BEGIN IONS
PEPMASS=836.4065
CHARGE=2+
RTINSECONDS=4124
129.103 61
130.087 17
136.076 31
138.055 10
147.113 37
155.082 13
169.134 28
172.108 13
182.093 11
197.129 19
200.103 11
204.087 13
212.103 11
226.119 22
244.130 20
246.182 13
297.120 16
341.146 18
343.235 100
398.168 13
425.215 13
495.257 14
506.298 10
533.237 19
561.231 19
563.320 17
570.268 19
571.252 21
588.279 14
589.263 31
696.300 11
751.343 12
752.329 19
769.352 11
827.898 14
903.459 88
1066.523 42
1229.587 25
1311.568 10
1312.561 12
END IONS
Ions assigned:
y3	343.235
y8	903.459
y1-H2O	129.103
y9	1066.523
y1	147.113
b5-NH3	589.263
immonium Y	136.076
PV-CO internal	169.134
y10	1229.587
DK internal	244.130
PV internal	197.129
PNEGY internal	561.231
b6-NH3	752.329
PNE internal	341.146
y5	563.320
y1-NH3	130.087
b3-H2O	297.120
precursor-NH3++	827.898
b5-H2O	588.279
b4-H2O	425.215
y2	246.182
PNEG internal	398.168
a2	172.108
b6-H2O	751.343
b11-NH3	1312.561
b2-H2O	182.093
b6	769.352
b2	200.103
PN internal	212.103
b11-H2O	1311.568
y4	506.298
Shortlist:
1) QADKYYPNEGYPVK	confident
Calculated monoisotopic mass: 1670.7940 Da
Precursor error: +2.6 ppm
Bonds covered: 9 of 13
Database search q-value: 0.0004
Measured neutral mass: 1670.798 Da

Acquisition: Proteins were cut into peptides with trypsin. Fragment spectra were generated by HCD and measured on Orbitrap Fusion Lumos.